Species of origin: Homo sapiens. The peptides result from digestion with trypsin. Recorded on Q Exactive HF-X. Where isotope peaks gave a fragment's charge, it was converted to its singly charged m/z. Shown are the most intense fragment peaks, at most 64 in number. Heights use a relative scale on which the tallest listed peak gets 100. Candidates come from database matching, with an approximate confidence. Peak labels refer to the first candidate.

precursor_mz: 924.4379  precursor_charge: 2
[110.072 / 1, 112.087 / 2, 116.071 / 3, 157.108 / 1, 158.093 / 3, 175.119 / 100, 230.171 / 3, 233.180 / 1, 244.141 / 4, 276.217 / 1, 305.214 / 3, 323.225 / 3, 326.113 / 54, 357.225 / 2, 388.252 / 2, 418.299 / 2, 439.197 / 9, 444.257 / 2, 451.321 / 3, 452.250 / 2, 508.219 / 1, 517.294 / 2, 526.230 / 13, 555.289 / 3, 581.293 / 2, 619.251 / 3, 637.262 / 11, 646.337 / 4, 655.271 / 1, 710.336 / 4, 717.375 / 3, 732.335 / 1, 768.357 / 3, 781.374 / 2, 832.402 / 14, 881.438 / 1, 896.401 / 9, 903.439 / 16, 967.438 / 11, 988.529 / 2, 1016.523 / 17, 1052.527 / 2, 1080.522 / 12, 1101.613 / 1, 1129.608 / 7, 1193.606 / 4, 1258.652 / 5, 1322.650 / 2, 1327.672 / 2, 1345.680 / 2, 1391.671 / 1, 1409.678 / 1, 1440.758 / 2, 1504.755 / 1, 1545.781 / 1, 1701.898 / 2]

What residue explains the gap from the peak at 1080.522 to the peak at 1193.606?
Gap: 113.084 | Match: leucine or isoleucine (L/I) | Residue mass: 113.084

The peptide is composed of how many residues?
It has 13 residues.

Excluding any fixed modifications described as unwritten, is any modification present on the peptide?
Modified: yes (a TMTpro tag on the N-terminus, oxidation on M1 and trioxidation on C12).

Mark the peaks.
175.119 is y1; 326.113 is y2; 439.197 is y3; 526.230 is y4; 655.271 is y5; 768.357 is y6; 881.438 is y7; 452.250 is b1; 581.293 is b2; 710.336 is b3; 781.374 is b4; 896.401 is b5; 967.438 is b6; 1080.522 is b7; 1193.606 is b8; 1322.650 is b9; 1409.678 is b10; 157.108 is y1-18; 158.093 is y1-17; 508.219 is y4-18; 637.262 is y5-18; 517.294 is b2-64; 646.337 is b3-64; 717.375 is b4-64; 832.402 is b5-64; 903.439 is b6-64; 1016.523 is b7-64; 1129.608 is b8-64; 1258.652 is b9-64; 1345.680 is b10-64; 1391.671 is b10-18; 1504.755 is b11-18; 1052.527 is a7; 112.087 is R-17 immonium; 305.214 is cleaved tag

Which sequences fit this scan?
[TMTpro]-M[Oxidation]EEADALIESLC[Trioxidation]R, 90%